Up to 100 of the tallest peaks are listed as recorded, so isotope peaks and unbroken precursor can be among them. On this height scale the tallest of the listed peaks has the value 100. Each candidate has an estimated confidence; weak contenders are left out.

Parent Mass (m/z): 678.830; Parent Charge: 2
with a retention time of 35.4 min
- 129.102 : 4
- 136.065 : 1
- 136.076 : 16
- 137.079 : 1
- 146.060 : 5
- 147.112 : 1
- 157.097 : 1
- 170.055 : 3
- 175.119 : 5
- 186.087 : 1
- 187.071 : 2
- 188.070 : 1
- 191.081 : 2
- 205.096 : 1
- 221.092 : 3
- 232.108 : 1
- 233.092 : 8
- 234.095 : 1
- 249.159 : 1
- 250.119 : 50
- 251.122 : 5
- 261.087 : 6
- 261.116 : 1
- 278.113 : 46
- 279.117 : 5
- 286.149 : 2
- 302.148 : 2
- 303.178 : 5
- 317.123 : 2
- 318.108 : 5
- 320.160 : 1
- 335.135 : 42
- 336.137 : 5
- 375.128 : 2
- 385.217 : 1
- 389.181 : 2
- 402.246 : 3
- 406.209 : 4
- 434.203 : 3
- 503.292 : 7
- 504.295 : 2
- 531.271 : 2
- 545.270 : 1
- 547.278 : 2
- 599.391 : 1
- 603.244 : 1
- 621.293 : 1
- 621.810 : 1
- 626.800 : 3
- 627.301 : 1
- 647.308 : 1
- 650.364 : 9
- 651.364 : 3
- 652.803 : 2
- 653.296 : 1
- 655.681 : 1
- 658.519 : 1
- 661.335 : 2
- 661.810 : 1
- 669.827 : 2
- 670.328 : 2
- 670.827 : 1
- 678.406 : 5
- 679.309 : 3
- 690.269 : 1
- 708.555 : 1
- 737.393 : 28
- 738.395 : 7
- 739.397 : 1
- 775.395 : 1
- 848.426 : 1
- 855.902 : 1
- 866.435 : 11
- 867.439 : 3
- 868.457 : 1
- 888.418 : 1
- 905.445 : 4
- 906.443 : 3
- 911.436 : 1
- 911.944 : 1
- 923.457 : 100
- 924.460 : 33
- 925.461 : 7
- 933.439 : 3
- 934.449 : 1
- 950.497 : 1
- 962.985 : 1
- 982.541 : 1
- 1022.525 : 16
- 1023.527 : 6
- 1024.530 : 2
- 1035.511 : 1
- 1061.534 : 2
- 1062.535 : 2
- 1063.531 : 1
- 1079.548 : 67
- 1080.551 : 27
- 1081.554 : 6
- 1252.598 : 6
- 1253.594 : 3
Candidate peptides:
1. NYGVGESFTVQR, probability 99%
Modified residues: none
Intensity explained: 89%
Cleavages seen: 11 of 11
Neutral mass: 1355.645 Da
Stretches of unproven order: none
Marked peaks: 129.10 is internal GV-28; 136.08 is immonium Y; 137.08 is immonium Y+i; 157.10 is internal GV; 175.12 is y1; 187.07 is internal GE; 221.09 is internal YG; 250.12 is a2; 251.12 is a2+i; 261.09 is b2-17; 278.11 is b2; 279.12 is b2+i; 286.15 is y2-17; 303.18 is y2; 317.12 is b3-18; 318.11 is b3-17; 320.16 is internal YGV; 335.14 is b3; 336.14 is b3+i; 385.22 is y3-17; 402.25 is y3; 406.21 is a4; 434.20 is b4; 503.29 is y4; 504.30 is y4+i; 531.27 is y10-18(2+); 603.24 is b6-17; 621.81 is y11(2+); 650.36 is y5; 651.36 is y5+i; 669.83 is prec-18(2+); 670.33 is prec-18(2+)+i; 670.83 is prec-18(2+)+2i; 690.27 is b7-17; 737.39 is y6; 738.40 is y6+i; 739.40 is y6+2i; 848.43 is y7-18; 866.44 is y7; 867.44 is y7+i; 905.45 is y8-18; 906.44 is y8-18+i; 923.46 is y8; 924.46 is y8+i; 925.46 is y8+2i; 1022.53 is y9; 1023.53 is y9+i; 1024.53 is y9+2i; 1061.53 is y10-18; 1062.54 is y10-18+i; 1063.53 is y10-18+2i; 1079.55 is y10; 1080.55 is y10+i; 1081.55 is y10+2i

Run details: Taxonomy: Homo sapiens. The spectra were recorded with HCD fragmentation.